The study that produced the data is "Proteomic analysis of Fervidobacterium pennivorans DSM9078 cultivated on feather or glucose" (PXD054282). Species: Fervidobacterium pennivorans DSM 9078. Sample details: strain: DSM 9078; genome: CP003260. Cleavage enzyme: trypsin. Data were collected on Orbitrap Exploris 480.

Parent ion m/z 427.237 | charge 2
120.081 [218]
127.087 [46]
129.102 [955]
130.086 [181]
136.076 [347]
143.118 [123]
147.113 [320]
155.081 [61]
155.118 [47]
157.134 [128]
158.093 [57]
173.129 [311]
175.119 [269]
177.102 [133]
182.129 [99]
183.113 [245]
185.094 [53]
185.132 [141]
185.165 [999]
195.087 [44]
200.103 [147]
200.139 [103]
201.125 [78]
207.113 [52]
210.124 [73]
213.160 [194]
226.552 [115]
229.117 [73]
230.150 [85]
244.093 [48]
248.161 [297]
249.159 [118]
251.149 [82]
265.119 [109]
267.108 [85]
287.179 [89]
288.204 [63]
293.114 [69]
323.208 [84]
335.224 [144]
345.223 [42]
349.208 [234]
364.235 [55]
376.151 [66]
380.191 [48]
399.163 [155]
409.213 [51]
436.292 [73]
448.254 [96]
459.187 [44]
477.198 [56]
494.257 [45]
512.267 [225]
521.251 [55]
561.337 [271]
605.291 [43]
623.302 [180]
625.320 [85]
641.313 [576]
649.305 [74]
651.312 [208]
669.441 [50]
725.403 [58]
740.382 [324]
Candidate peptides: {"LVEYTTK": "very high"}
Modified residues: none | Formula: C39H64N8O13 | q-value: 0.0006 | Protein match: Phosphopantetheine adenylyltransferase (coaD, H9UA43) | Precursor neutral mass: 852.459 Da | Termini: one end was not made by the enzyme | Order not shown by the fragments: none
Peak annotations:
185.165 a2
129.102 y1-H2O
641.313 y5
136.076 Y immonium
740.382 y6
147.113 y1
248.161 y2
349.208 y3
512.267 y4
213.160 b2
130.086 y1-NH3
623.302 y5-H2O
265.119 int(YT)
230.150 y2-H2O
201.125 int(VE-CO)
229.117 int(VE)
293.114 int(EY)
494.257 y4-H2O